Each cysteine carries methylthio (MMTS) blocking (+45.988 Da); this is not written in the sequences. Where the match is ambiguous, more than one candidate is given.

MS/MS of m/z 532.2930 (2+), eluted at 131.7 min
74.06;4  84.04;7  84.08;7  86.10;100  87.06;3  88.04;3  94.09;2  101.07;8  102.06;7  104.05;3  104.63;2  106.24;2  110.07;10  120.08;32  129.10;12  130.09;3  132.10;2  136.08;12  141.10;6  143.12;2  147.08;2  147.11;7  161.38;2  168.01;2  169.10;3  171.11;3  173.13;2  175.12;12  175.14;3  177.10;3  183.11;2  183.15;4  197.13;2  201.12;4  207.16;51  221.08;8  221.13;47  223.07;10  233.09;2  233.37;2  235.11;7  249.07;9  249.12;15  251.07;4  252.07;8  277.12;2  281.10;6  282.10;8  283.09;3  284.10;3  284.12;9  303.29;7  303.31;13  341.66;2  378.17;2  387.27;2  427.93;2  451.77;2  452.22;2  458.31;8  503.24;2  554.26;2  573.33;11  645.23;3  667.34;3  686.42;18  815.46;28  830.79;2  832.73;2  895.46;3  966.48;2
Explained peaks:
175.12: y1
387.27: y3
458.31: y4
573.33: y5
686.42: y6
815.46: y7
249.12: b2
378.17: b3
74.06: a1
221.13: a2
143.12: int. AV-CO
171.11: int. AV
277.12: int. FE
84.04: Imm-E-H2O
86.10: Imm-L/I
88.04: Imm-D
102.06: Imm-E
120.08: Imm-F
Proposed sequence: TFELDAVLR (99%)
Mods: none
Share of listed intensity explained: 52%
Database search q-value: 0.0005
Observed mass: 1062.571 Da
Specificity: one end was not made by the enzyme
Stretches of unproven order: T1-F2, V7-L8

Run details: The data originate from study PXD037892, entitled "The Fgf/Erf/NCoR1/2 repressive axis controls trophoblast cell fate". Sample source (organism): Mus musculus. Sample details: strain: TSGFP trophoblast stem cell line; material: trophoblast stem cells; genotype: Tbl1x-3xFlag overexpression; treatment: PD0325901; dose: 3 µM; extract: anti-FLAG co-immunoprecipitation of nuclear extract, on-bead digest; method: Q Exactive HF. The sample was digested using trypsin. Precursors were fragmented using HCD.